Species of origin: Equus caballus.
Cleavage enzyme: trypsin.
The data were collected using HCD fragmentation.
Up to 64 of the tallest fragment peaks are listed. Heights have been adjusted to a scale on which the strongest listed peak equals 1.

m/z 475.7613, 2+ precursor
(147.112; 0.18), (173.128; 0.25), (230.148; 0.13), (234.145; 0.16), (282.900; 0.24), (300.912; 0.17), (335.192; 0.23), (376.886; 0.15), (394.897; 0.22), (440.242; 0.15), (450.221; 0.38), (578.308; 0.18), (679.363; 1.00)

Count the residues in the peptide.
A total of 9 residues.

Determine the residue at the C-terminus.
Lysine, written K.

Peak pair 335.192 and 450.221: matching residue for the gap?
The separation is 115.029, consistent with aspartate (D) at residue mass 115.027.

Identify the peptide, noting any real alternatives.
* ASITKDTSK: firm, 99%

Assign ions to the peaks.
y1 147.112 | y2 234.145 | y3 335.192 | y4 450.221 | y5 578.308 | y6 679.363 | y8(2+) 440.242 | int TK 230.148

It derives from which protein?
Ig mu chain C region (IGHM, A0A3Q2H908), residues 86 to 94 (not unique: other genes encoding it, 1).